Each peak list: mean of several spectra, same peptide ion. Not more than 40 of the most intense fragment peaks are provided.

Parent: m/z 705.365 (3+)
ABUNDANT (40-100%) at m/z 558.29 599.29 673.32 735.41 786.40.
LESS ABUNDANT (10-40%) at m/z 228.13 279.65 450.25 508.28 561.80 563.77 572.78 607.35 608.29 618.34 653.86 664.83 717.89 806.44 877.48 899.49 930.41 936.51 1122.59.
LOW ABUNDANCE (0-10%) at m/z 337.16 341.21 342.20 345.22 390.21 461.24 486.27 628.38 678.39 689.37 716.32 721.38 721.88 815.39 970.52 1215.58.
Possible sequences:
1. LNIEDMVDLTALLDPATGGR 0.99
Modified residues: none | Bonds covered: 12 of 19
Interpreted peaks:
| m/z | ion |
|---|---|
| 558.29 | y(6) |
| 673.32 | y(7) |
| 786.40 | y(8) |
| 279.65 | y(6)²⁺ |
| 899.49 | y(9) |
| 228.13 | b(2) |
| 450.25 | y(9)²⁺ |
| 930.41 | b(8) |
| 970.52 | y(10) |
| 815.39 | b(7) |
| 342.20 | LLD internal |
| 461.24 | y(5) |
| 716.32 | b(6) |
| 341.21 | b(3) |
| 390.21 | y(4) |
| 337.16 | y(7)²⁺ |
| 1215.58 | b(11) |

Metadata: The sample is from Zea mays. Fragmentation used: CID.